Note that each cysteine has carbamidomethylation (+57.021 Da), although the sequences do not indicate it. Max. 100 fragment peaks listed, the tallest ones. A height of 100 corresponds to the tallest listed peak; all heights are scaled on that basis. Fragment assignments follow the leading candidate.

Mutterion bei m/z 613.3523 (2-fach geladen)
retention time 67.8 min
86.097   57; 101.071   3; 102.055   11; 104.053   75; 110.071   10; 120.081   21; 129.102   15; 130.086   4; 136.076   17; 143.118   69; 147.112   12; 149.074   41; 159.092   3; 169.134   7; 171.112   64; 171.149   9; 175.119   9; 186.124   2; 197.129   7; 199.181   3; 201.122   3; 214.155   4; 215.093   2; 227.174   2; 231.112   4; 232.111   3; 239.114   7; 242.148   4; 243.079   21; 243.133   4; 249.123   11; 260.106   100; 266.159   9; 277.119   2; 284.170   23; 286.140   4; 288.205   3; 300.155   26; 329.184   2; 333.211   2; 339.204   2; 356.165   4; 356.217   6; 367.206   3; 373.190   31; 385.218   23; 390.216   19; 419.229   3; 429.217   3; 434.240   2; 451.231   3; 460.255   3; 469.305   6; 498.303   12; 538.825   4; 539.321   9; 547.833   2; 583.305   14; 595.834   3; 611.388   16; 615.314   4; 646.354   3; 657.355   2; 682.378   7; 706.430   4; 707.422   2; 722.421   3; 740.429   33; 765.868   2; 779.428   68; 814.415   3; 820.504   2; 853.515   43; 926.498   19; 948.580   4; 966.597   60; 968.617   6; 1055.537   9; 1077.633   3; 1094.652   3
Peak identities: 147.112 y1, 284.170 y2, 385.218 y3, 498.303 y4, 611.388 y5, 740.429 y6, 853.515 y7, 966.597 y8, 1094.652 y9, 547.833 y9^2, 260.106 b2, 373.190 b3, 615.314 b5, 129.102 y1-18, 130.086 y1-17, 266.159 y2-18, 367.206 y3-18, 722.421 y6-18, 948.580 y8-18, 1077.633 y9-17, 538.825 y9-18^2, 539.321 y9-17^2, 243.079 b2-17, 356.165 b3-17, 232.111 a2, 199.181 internal-LL-28, 214.155 internal-QL-28, 227.174 internal-LL, 239.114 internal-TH, 242.148 internal-QL, 243.133 internal-LE, 356.217 internal-LLE, 86.097 imm. L/I, 101.071 imm. Q, 102.055 imm. E, 104.053 imm. M, 110.071 imm. H
Peptide matches: {"MQLLEIITHK": "very strong"}
Chemical formula: C55H96N14O15S; Error: +0.0 ppm; Backbone bonds with an ion: 9 of 9; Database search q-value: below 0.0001; Observed mass: 1224.690 Da; Stretches of unproven order: none
Likely interfering peptide: GLEFPVSYSVK (2+, m/z 613.33): 171.112 b2, 300.155 b3, 333.211 y3, 583.305 y5, 682.378 y6, 779.428 y7, 926.498 y8, 1055.537 y9

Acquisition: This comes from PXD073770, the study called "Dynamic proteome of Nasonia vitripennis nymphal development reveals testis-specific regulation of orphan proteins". The sample is from Nasonia vitripennis. The peptides come from proteins digested with trypsin. Instrument of acquisition: Q Exactive HF.